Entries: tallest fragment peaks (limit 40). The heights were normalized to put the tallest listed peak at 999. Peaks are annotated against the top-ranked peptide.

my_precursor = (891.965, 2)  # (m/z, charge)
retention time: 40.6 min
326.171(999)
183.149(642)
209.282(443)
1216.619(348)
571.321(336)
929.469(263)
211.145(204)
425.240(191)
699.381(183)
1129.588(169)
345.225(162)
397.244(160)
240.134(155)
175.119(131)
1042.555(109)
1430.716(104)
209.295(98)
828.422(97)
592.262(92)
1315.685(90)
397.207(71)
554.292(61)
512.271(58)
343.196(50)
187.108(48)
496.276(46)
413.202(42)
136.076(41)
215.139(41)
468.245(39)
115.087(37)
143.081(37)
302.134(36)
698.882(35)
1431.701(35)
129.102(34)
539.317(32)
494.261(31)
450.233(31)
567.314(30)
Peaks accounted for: 115.087 a2+; 143.081 b2+; 175.119 y1+; 183.149 internal-PI-CO; 187.108 internal-VS; 211.145 internal-PI; 215.139 internal-LT; 240.134 b3+; 302.134 internal-DVS; 326.171 internal-PID; 345.225 y3+; 397.207 internal-APID; 425.240 internal-PIDV; 450.233 b5-H2O+; 468.245 b5+; 512.271 internal-PIDVS; 539.317 a6+; 554.292 y5-NH3+; 567.314 b6+; 571.321 y5+; 699.381 y6+; 828.422 y7+; 929.469 y8+; 1042.555 y9+; 1129.588 y10+; 1216.619 y11+; 1315.685 y12+; 1430.716 y13+
Top candidate: AAPIDVSSLTEQPEGIR
Est. probability: 0.99
Not ruled out: none close
Mods: none; Chemical formula: C76H127N21O28; Theoretical neutral mass: 1781.9159 Da; Bond coverage: 13 of 16; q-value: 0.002; Neutral mass: 1781.915 Da; Specificity: one end was not made by the enzyme; Stretches of unproven order: P13-E14, G15-I16

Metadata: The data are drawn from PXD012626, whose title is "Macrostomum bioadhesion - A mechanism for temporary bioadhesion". Species: Macrostomum lignano. The sample: strain: DV1. Digestion protease: trypsin. Setup: Q Exactive, HCD.